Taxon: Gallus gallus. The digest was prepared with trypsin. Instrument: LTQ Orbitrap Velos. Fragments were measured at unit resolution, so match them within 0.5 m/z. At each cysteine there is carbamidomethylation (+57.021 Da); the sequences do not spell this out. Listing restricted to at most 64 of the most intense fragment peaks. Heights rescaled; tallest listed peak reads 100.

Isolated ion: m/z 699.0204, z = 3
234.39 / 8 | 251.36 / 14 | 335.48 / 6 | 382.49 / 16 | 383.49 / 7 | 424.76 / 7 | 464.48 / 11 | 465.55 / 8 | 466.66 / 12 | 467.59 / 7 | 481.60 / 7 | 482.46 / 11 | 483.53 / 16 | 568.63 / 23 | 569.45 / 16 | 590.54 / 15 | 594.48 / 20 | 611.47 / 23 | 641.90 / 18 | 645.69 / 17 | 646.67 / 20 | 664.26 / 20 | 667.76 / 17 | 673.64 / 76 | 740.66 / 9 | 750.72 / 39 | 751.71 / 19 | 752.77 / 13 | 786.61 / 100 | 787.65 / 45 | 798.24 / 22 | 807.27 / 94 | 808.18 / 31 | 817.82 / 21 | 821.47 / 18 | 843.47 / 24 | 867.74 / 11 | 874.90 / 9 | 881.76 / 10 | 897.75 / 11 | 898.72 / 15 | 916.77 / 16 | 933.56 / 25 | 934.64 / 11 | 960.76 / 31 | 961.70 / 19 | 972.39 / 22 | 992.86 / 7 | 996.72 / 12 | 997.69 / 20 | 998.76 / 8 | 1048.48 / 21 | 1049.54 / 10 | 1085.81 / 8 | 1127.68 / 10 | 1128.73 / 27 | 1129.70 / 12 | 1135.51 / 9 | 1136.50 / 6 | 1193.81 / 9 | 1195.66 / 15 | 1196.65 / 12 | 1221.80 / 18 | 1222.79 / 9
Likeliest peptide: LKIQPGLPIYECNSFCR
Certainty: confident
Mods: only the fixed ones
Calculated monoisotopic mass: 2094.0391 Da
Precursor error: +0.2 ppm
Backbone bonds with an ion: 8 of 16
From protein: Histone-lysine N-methyltransferase SUV39H2 (SUV39H2, Q5F3W5)
Position in protein: 214-230
Protein's organism: Gallus gallus
Observed mass: 2094.039 Da
Residues whose order the peaks leave open: L1-Q4, P5-L7, C12-S14, C16-R17
What each peak is:
234.39 / 8 ? | 251.36 / 14 ? | 335.48 / 6 y2 | 382.49 / 16 ? | 383.49 / 7 ? | 424.76 / 7 b8 2+ | 464.48 / 11 ? | 465.55 / 8 ? | 466.66 / 12 ? | 467.59 / 7 ? | 481.60 / 7 ? | 482.46 / 11 y3 | 483.53 / 16 b4 | 568.63 / 23 y8 2+ | 569.45 / 16 ? | 590.54 / 15 ? | 594.48 / 20 ? | 611.47 / 23 ? | 641.90 / 18 ? | 645.69 / 17 ? | 646.67 / 20 ? | 664.26 / 20 ? | 667.76 / 17 ? | 673.64 / 76 y10 2+ | 740.66 / 9 ? | 750.72 / 39 b7 | 751.71 / 19 b7 13C | 752.77 / 13 ? | 786.61 / 100 ? | 787.65 / 45 ? | 798.24 / 22 ? | 807.27 / 94 y13 2+ | 808.18 / 31 ? | 817.82 / 21 ? | 821.47 / 18 ? | 843.47 / 24 y6 | 867.74 / 11 ? | 874.90 / 9 ? | 881.76 / 10 ? | 897.75 / 11 ? | 898.72 / 15 ? | 916.77 / 16 ? | 933.56 / 25 ? | 934.64 / 11 ? | 960.76 / 31 b9 | 961.70 / 19 b9 13C | 972.39 / 22 y7 | 992.86 / 7 ? | 996.72 / 12 ? | 997.69 / 20 ? | 998.76 / 8 ? | 1048.48 / 21 ? | 1049.54 / 10 ? | 1085.81 / 8 ? | 1127.68 / 10 ? | 1128.73 / 27 ? | 1129.70 / 12 ? | 1135.51 / 9 y8 | 1136.50 / 6 y8 13C | 1193.81 / 9 ? | 1195.66 / 15 ? | 1196.65 / 12 ? | 1221.80 / 18 ? | 1222.79 / 9 ?